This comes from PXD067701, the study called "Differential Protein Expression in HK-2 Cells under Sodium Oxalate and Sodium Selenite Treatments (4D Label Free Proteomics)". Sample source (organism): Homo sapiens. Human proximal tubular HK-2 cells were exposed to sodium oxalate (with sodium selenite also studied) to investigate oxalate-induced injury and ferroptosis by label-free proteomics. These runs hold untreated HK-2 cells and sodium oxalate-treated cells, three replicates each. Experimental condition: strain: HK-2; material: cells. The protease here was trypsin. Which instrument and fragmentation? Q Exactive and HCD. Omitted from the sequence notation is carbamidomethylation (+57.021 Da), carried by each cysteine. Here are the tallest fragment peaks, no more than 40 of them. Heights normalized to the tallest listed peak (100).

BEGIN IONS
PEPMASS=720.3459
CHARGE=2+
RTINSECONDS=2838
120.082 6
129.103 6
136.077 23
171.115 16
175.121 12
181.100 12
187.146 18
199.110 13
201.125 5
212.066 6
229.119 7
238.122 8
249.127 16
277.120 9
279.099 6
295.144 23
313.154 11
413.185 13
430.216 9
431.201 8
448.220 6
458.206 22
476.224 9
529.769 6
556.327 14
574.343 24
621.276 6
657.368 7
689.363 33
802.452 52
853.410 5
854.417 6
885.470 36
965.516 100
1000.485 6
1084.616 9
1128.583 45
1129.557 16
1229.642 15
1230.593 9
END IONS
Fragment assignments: y1 +R (175.121) | y5 (556.327) | y6 +T (657.368) | y8 +PM (885.470) | y9 +D (1000.485) | b2 +EF (277.120) | a2 (249.127) | imm(F) (120.082) | imm(Y) (136.077)
Likeliest peptide: EFYDPMTPVNAR
Posterior probability: 99%
Competing matches: none
Chemical formula: C64H94N16O20S; Theoretical neutral mass: 1438.6551 Da; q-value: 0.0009; Source protein: Claudin-1 (CLDN1, O95832); Taxon: Homo sapiens; Order not fixed by the main ion series: E1-F2, P5-M6, P8-A11